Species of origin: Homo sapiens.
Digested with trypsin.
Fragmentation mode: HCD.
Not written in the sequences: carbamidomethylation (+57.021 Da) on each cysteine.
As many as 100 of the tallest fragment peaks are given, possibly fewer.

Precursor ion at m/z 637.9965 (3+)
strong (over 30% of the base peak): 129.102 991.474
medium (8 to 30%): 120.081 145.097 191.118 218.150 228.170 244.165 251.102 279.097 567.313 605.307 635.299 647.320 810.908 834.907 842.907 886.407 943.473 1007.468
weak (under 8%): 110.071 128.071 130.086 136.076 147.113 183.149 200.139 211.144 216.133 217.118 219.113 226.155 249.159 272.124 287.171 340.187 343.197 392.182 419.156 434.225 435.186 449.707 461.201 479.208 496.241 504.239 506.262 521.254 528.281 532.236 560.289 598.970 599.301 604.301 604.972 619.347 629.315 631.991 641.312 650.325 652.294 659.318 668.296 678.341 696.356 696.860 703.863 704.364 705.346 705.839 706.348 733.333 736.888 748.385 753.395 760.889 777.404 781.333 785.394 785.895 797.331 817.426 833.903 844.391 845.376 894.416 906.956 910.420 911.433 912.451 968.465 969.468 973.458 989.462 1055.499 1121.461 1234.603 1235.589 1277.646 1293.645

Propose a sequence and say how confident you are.
1. VKDYISAKPLEM[Oxidation]SSEAK [high]

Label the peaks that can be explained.
y1-H2O	129.102
y1-NH3	130.086
immonium Y	136.076
y1	147.113
y2-H2O	200.139
b2-NH3	211.144
y2	218.150
b2	228.170
int SAK	287.171
int PLE	340.187
b3	343.197
int DYI	392.182
y4	434.225
y9^2	504.239
b4	506.262
y5	521.254
y16^3	604.972
y16^3 13C	605.307
b5	619.347
prec-H2O^3	631.991
y12^2	647.320
y6	668.296
b12^2	696.356
b12^2 13C	696.860
y13^2	703.863
y13^2 13C	704.364
y7-CH4SO	733.333
y14-CH4SO^2	753.395
b7	777.404
y14^2	785.394
y14^2 13C	785.895
y7	797.331
y15-CH4SO^2	810.908
y15-H2O^2	833.903
y15^2	842.907
y16^2	906.956
y8	910.420
y9-CH4SO	943.473
y9-H2O	989.462
y9	1007.468
y12	1293.645